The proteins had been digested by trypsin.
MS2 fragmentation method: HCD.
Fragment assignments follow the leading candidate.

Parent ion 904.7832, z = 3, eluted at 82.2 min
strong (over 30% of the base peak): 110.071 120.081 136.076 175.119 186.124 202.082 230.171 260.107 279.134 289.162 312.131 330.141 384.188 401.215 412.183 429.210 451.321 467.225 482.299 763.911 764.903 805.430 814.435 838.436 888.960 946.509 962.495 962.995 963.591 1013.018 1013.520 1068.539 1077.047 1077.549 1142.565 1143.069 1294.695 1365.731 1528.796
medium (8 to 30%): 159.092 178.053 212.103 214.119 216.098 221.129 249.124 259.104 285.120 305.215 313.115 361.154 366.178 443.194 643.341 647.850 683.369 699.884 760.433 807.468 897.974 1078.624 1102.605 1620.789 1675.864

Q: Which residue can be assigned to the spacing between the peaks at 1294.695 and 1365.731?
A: Delta = 71.036; match: alanine (A) (residue mass 71.037).

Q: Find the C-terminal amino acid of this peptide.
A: The residue is arginine (R).

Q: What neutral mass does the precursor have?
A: 2711.328 Da. Working: subtract the proton mass 1.00728 from the m/z, then multiply by 3.

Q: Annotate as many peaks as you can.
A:
y1 +R 175.119
y2 +N 289.162
y5 +K[TMTpro]LE 963.591
y5^2 482.299
y6 +D 1078.624
y8 +SE 1294.695
y8^2 647.850
y9 +A 1365.731
y9^2 683.369
y10 +Y 1528.796
y10^2 764.903
y11 +F 1675.864
y11^2 838.436
y12^2 +T 888.960
y13^2 +F 962.495
y14^2 +T 1013.018
y15^2 +Q 1077.047
y16^2 +M 1142.565
b3 +AGS 216.098
b4 +N 330.141
b5 +V 429.210
y15-17^2 1068.539
b4-18 312.131
b4-17 313.115
b5-17 412.183
a5 401.215
int(NV-28) 186.124
int(SN) 202.082
int(NV) 214.119
int(TF-28) 221.129
int(TF) 249.124
int(GSN) 259.104
int(MQ) 260.107
int(MQT) 361.154
imm(F) 120.081
imm(Y) 136.076
cleaved tag 305.215
y13^2 isotope 962.995
y14^2 isotope 1013.520
y15^2 isotope 1077.549
y16^2 isotope 1143.069

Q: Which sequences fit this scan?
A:
- AGSNVMQTFTFYASEDK[TMTpro]LENR (secure)

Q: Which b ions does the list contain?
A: b3, b4 and b5.

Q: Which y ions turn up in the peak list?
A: y1, y2, y5, y6, y8, y9, y10, y11, y12, y13, y14, y15 and y16.